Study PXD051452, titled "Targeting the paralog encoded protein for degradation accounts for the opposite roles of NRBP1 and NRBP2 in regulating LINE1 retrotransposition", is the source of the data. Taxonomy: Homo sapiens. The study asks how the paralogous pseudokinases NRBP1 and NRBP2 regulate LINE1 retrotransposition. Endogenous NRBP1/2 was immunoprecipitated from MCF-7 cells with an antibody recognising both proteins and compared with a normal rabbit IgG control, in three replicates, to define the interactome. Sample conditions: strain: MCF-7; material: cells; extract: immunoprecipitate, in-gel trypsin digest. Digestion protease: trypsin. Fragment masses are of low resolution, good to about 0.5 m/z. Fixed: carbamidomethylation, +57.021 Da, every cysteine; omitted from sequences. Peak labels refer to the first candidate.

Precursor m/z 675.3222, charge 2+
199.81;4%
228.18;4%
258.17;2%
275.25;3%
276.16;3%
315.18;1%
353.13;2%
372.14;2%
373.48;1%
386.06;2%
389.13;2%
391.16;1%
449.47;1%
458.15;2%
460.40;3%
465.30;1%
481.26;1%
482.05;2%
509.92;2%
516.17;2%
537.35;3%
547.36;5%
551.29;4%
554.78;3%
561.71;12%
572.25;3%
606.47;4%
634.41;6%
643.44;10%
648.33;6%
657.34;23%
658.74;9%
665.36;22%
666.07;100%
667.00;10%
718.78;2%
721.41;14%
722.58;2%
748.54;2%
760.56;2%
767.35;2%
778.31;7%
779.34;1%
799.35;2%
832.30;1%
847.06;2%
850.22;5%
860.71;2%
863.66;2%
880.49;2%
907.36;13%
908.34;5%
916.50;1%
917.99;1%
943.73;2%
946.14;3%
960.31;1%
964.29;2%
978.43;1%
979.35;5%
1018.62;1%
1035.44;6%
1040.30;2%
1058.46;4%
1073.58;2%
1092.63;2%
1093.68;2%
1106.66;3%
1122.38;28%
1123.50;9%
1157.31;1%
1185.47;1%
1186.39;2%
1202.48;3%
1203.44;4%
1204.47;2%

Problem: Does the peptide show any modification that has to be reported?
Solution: Yes; oxidation on M8.

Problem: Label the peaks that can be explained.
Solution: {"b2": 228.18, "y2": 275.25, "y3-18": 386.06, "y4": 551.29, "y9(2+)": 561.71, "b5": 572.25, "y5-17": 648.33, "a6": 657.34, "y5": 665.36, "precursor-18(2+)": 666.07, "y6": 778.31, "y6+i": 779.34, "y7": 907.36, "y7+i": 908.34, "y8": 1035.44, "b9-17": 1058.46, "y9": 1122.38, "y9+i": 1123.50, "b10": 1203.44, "b10+i": 1204.47}

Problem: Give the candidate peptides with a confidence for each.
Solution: NISQELNM[Oxidation]EQK
Certainty: firm, 99%

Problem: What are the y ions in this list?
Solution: y2, y4, y5, y6, y7, y8 and y9.

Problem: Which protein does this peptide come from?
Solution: PHD finger protein 14 (PHF14, O94880), residues 934 to 944.

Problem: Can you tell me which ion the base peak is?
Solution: m/z: 666.07 | Ion: precursor-18(2+) | Description: the whole peptide after loss of water

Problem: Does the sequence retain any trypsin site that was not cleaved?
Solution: No missed sites.